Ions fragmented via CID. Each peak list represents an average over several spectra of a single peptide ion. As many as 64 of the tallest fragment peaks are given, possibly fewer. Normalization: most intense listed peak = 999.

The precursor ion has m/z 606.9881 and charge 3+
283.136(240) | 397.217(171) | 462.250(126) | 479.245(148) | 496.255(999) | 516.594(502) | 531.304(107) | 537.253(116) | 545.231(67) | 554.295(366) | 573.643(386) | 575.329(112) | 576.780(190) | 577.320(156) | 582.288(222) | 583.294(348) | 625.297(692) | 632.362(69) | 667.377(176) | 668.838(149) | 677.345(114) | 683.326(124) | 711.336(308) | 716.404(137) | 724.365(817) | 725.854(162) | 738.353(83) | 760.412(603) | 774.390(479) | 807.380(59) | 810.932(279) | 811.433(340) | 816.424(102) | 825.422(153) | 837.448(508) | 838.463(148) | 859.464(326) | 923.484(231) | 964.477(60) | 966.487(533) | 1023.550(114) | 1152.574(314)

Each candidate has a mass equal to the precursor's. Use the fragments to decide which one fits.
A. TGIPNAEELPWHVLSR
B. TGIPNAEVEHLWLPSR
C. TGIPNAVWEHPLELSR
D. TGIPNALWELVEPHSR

Select D (TGIPNALWELVEPHSR). Ion matches (b and y): 6 for A, 6 for B, 5 for C and 13 for D.

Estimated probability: 99%
Ion assignments: 283.136 (int(PNA)); 479.245 (y4-17); 496.255 (y4); 516.594 (y13^3+); 537.253 (b6-17); 554.295 (b6); 576.780 (y9^2+); 582.288 (int(PNALW)); 625.297 (y5); 667.377 (b7); 668.838 (y11^2+); 711.336 (int(PNALWE)); 724.365 (y6); 725.854 (y12^2+); 774.390 (y13^2+); 837.448 (y7); 838.463 (y7 isotope); 859.464 (y15^2+); 964.477 (b9-18); 966.487 (y8); 1152.574 (y9)